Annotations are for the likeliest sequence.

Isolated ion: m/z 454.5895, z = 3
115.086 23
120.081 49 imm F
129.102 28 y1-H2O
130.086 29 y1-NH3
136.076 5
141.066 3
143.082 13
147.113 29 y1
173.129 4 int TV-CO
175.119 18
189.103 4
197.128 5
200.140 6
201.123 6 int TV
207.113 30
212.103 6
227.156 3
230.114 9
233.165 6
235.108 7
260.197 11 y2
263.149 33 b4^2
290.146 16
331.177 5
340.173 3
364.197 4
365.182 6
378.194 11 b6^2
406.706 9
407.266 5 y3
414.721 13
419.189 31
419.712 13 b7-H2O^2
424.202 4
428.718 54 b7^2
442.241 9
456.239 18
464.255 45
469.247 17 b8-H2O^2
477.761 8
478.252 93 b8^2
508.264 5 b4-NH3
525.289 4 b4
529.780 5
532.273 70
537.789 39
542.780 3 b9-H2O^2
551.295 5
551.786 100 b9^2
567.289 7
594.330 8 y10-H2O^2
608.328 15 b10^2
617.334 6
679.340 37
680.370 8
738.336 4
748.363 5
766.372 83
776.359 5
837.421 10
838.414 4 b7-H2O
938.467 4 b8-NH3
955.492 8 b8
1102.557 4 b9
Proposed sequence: RRPDTETVFLK
Confidence in the match: high, 99%
Close rivals: none
PTMs: none
Molecular formula: C60H100N18O18
Share of listed intensity explained: 47%
Backbone bonds with an ion: 6 of 10
Protein: Protein PLASTID TRANSCRIPTIONALLY ACTIVE 12 (KIW84_015143, A0A9D5H068)
Species: Pisum sativum
Observed mass: 1360.747 Da

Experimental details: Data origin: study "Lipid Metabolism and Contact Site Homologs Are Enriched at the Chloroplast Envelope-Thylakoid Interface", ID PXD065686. Material from Lathyrus oleraceus was analysed. Experimental condition: material: chloroplast membrane fraction; extract: sucrose gradient membrane fraction, in-gel tryptic digest. Peptides were generated by digestion with trypsin. The mass spectrometer was Orbitrap Eclipse.